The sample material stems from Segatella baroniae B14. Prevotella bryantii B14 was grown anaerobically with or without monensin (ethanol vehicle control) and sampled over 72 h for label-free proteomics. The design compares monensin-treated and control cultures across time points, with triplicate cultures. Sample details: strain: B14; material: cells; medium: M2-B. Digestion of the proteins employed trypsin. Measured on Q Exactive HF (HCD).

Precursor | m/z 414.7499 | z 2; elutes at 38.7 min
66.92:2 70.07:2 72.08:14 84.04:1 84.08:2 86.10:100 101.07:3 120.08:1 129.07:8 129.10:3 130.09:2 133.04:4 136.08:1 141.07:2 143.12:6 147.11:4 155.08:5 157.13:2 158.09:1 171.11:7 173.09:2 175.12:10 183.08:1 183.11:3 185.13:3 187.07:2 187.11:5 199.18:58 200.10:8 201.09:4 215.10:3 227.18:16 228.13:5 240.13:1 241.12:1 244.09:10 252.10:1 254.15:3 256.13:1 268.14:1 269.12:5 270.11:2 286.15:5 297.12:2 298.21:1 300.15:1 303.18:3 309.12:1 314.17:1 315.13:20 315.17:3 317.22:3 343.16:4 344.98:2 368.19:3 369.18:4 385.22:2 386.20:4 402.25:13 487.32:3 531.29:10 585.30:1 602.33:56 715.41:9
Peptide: LLAEVQR
Certainty: 0.99
Modified residues: none; Theoretical neutral mass: 827.4865 Da; Error: -1.5 ppm; Bonds covered: 6 of 6; Species: Segatella baroniae; Measured neutral mass: 827.485 Da
Matched peaks: immonium V = 72.08, immonium E-18 = 84.04, immonium L/I = 86.10, immonium Q = 101.07, LA-28 internal = 157.13, y1-17 = 158.09, AE-28 internal = 173.09, y1 = 175.12, AE-18 internal = 183.08, LA internal = 185.13, a2 = 199.18, AE internal = 201.09, b2 = 227.18, VQ internal = 228.13, y2-17 = 286.15, b3 = 298.21, AEV internal = 300.15, y2 = 303.18, LAE internal = 314.17, y3-17 = 385.22, y3 = 402.25, y4 = 531.29, y5-17 = 585.30, y5 = 602.33, y6 = 715.41